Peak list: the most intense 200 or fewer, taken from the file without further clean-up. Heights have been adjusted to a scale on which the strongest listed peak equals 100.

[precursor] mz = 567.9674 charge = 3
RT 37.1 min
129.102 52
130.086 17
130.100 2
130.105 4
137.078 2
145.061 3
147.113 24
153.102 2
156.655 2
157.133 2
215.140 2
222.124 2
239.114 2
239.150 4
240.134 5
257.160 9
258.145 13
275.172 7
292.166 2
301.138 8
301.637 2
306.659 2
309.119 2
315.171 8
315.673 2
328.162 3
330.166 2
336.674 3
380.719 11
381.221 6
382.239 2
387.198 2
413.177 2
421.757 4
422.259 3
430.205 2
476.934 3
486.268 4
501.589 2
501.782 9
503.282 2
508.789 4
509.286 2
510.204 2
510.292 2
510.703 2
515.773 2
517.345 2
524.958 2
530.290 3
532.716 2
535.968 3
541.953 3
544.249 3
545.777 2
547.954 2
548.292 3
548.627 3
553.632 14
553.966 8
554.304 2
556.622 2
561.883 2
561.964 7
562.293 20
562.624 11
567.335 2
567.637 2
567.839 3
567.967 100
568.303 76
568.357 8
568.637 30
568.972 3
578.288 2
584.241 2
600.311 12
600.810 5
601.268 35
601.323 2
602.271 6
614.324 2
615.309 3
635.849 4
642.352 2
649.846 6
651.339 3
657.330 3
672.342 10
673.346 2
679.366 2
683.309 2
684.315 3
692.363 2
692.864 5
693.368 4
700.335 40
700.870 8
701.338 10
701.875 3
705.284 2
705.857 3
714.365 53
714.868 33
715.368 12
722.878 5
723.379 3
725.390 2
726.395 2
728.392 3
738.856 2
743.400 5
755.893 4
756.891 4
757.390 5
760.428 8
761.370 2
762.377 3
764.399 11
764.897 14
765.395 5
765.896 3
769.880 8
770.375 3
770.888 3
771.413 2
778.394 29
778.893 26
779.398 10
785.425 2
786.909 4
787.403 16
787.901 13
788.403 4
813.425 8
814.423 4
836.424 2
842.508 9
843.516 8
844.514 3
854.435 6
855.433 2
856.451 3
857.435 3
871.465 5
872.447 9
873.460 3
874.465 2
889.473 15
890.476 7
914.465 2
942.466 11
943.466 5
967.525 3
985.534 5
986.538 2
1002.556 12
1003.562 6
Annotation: 129.102 y1-H2O; 130.086 y1-NH3; 130.105 y1-H2O isotope; 145.061 b1; 147.113 y1; 257.160 y2-H2O; 258.145 y2-NH3; 275.172 y2; 301.138 b5²⁺; 301.637 b5²⁺ isotope; 380.719 y6²⁺; 381.221 y6²⁺ isotope; 387.198 internal ETR; 413.177 b3-NH3; 430.205 b3; 476.934 y12³⁺; 486.268 internal ETRV; 501.782 y8²⁺; 503.282 y4; 544.249 b4; 561.964 precursor-H2O³⁺; 562.293 precursor-NH3³⁺; 562.624 precursor-NH3³⁺ isotope; 567.967 precursor³⁺; 568.303 precursor³⁺ isotope; 568.637 precursor³⁺ 2nd isotope; 568.972 precursor³⁺ 3rd isotope; 584.241 b5-NH3; 600.311 b10²⁺; 600.810 b10²⁺ isotope; 601.268 b5; 602.271 b5 isotope; 642.352 y5-NH3; 649.846 b11²⁺; 672.342 a6; 673.346 a6 isotope; 683.309 b6-NH3; 700.335 b6; 701.338 b6 isotope; 705.857 b12-NH3²⁺; 714.365 b12²⁺; 714.868 b12²⁺ isotope; 715.368 b12²⁺ 2nd isotope; 743.400 y6-NH3; 760.428 y6; 769.880 b13-NH3²⁺; 770.375 b13-NH3²⁺ isotope; 778.394 b13²⁺; 778.893 b13²⁺ isotope; 779.398 b13²⁺ 2nd isotope; 785.425 a7; 813.425 b7; 814.423 b7 isotope; 871.465 y7-H2O; 872.447 y7-NH3; 889.473 y7; 890.476 y7 isotope; 914.465 a8; 942.466 b8; 943.466 b8 isotope; 985.534 y8-NH3; 986.538 y8-NH3 isotope; 1002.556 y8; 1003.562 y8 isotope
ID: [Carbamyl]-TERNGVIETRVEQK (0.90)
Modifications: carbamylation on the N-terminus | Calculated monoisotopic mass: 1700.8806 Da | Precursor mass error: -0.1 ppm | Matched intensity: 71% | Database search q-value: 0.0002 | Organism: Trichoplusia ni | Order taken from the database: T9-R10

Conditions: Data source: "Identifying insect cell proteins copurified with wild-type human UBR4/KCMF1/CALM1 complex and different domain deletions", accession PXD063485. The origin of the sample is Trichoplusia ni. Sample details: strain: High Five cells; material: purified recombinant human UBR4/KCMF1/CALM1 complex with copurified insect proteins; extract: HisTrap affinity and size-exclusion purification. Enzyme used for proteolysis: trypsin. Spectra from Orbitrap Exploris 480, fragmentation method HCD.